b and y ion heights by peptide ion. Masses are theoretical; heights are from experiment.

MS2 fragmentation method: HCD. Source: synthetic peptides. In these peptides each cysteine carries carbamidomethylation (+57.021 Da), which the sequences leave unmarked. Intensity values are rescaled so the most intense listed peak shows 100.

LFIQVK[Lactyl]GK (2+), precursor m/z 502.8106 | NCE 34
147.1128 2% (y1);
204.1343 5% (y2);
261.1598 4% (b2);
503.3188 100% (y4)

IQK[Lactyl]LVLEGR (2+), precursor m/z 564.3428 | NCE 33
175.1190 16% (y1);
232.1404 20% (y2);
242.1499 23% (b2);
361.1830 11% (y3);
442.2660 27% (b3);
443.7715 2% (y7^2);
474.2671 31% (y4);
507.8008 4% (y8^2);
555.3501 2% (b4);
573.3355 47% (y5);
686.4196 65% (y6);
886.5356 100% (y7);
1014.5942 8% (y8)

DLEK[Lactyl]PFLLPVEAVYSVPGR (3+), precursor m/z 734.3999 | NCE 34
175.1190 21% (y1);
229.1183 18% (b2);
329.1932 45% (y3);
339.6821 5% (y6^2);
358.1609 8% (b3);
428.2616 27% (y4);
515.2936 51% (y5);
558.2770 15% (b4);
563.3132 3% (b9^2);
587.3168 8% (y11^2);
678.3569 100% (y6);
777.4254 30% (y7);
802.3981 6% (b6);
848.4625 30% (y8);
915.4822 15% (b7);
977.5051 30% (y9);
1028.5663 30% (b8);
1076.5735 8% (y10);
1173.6262 50% (y11);
1286.7103 5% (y12);
1399.7944 3% (y13)

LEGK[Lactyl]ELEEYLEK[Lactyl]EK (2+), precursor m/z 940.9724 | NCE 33
147.1128 20% (y1);
243.1339 67% (b2);
276.1554 23% (y2);
300.1554 16% (b3);
476.2715 91% (y3);
500.2715 24% (b4);
605.3141 73% (y4);
629.3141 26% (b5);
703.3403 9% (b11^2);
718.3981 50% (y5);
881.4615 57% (y6);
1010.5041 72% (y7);
1139.5466 100% (y8);
1252.6307 100% (y9);
1381.6733 87% (y10);
1638.8109 35% (y12)

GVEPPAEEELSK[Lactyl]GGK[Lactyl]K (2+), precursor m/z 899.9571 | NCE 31
147.1128 8% (y1);
157.0972 20% (b2);
286.1397 3% (b3);
347.2289 4% (y2);
383.1925 3% (b4);
404.2504 3% (y3);
461.2718 10% (y4);
480.2453 1% (b5);
551.2824 3% (b6);
560.2982 2% (y9^2);
624.8195 2% (y10^2);
661.3879 5% (y5);
680.3250 3% (b7);
708.8644 8% (y12^2);
748.4199 6% (y6);
757.3909 100% (y13^2);
809.3676 1% (b8);
821.9122 1% (y14^2);
861.5040 4% (y7);
938.4102 1% (b9);
990.5466 4% (y8);
1119.5892 6% (y9);
1248.6318 3% (y10);
1319.6689 3% (y11);
1338.6423 1% (b12);
1395.6638 1% (b13);
1416.7217 11% (y12);
1513.7744 5% (y13)

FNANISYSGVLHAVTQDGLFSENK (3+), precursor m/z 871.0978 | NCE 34
147.1128 56% (y1);
261.1557 50% (y2);
262.1186 100% (b2);
333.1557 33% (b3);
447.1987 16% (b4);
477.2303 48% (y4);
560.2827 17% (b5);
624.2988 16% (y5);
723.3546 14% (y13^2);
737.3779 14% (b14^2);
737.3828 14% (y6);
794.4043 61% (y7);
909.4312 18% (y8);
1026.5052 23% (y19^2);
1037.4899 18% (y9);
1138.5375 47% (y10);
1237.6060 32% (y11);
1308.6431 30% (y12);
1445.7019 29% (y13)